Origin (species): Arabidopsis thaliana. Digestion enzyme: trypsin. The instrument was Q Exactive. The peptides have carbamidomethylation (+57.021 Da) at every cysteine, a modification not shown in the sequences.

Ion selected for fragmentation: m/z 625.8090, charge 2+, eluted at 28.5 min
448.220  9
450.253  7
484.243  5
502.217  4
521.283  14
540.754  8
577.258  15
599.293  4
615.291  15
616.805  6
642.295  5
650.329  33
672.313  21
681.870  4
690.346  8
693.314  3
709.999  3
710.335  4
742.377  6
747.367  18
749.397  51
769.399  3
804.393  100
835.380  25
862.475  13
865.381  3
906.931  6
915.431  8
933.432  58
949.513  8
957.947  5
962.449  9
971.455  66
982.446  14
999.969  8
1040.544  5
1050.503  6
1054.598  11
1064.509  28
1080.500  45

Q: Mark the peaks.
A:
448.220: y4
540.754: y10++
577.258: y5
616.805: prec-H2O++
690.346: y6
747.367: y7
804.393: y8
933.432: y9
1080.500: y10

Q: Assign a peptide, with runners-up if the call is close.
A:
  GIFEGGLESADR - 85%
  something else - 15%

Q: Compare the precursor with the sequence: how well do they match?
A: Error +7.6 ppm vs. calculated m/z 625.8042.

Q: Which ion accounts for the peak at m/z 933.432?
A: The m/z 933.432 peak is y9, meaning the last 9 residues (EGGLESADR), charge 1+.

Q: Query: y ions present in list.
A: y4, y5, y6, y7, y8, y9 and y10.

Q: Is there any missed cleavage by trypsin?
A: It has none.